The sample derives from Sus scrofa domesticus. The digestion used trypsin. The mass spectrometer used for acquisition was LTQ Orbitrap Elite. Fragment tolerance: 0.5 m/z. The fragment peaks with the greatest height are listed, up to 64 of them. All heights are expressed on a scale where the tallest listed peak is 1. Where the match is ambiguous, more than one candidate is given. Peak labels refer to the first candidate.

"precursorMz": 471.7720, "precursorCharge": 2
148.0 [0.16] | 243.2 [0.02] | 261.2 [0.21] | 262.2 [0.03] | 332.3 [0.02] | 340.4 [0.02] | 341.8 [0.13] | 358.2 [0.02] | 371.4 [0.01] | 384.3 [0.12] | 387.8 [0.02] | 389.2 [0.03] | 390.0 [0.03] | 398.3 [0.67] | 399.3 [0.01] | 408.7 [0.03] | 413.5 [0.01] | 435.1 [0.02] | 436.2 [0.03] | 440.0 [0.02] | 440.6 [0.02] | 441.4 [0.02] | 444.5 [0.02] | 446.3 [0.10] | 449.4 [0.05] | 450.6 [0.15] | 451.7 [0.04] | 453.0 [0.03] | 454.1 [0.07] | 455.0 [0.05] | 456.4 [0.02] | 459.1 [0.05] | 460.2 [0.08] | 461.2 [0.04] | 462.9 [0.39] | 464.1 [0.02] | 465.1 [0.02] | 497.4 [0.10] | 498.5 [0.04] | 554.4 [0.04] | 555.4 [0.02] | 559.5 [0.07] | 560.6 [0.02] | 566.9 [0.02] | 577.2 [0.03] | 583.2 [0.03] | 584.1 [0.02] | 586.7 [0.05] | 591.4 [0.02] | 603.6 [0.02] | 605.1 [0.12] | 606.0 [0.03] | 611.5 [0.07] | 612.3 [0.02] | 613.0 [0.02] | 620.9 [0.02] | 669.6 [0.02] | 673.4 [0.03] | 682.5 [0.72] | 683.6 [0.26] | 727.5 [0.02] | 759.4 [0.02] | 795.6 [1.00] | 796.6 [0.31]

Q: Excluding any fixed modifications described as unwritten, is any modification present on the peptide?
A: No modification to report.

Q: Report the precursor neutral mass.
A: 941.529 Da = 2 × (m/z − 1.00728).

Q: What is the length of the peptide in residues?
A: 9 residues long.

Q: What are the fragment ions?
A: 148.0 is y1+ +E, 261.2 is y2+ +L, 332.3 is y3+ +A, 446.3 is y5+ +GG, 673.4 is y7+ +NI, 384.3 is b3+ +RIN, 497.4 is b4+ +I, 554.4 is b5+ +G, 611.5 is b6+ +G, 682.5 is b7+ +A, 341.8 is b7++, 795.6 is b8+ +L, 398.3 is b8++, 462.9 is p-H2O++, 498.5 is b4+ isotope, 555.4 is b5+ isotope, 612.3 is b6+ isotope, 683.6 is b7+ isotope, 796.6 is b8+ isotope

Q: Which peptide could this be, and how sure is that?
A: RINIGGALE
Estimated confidence: 99%

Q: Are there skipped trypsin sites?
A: Yes, 1; the enzyme did not cut after R1.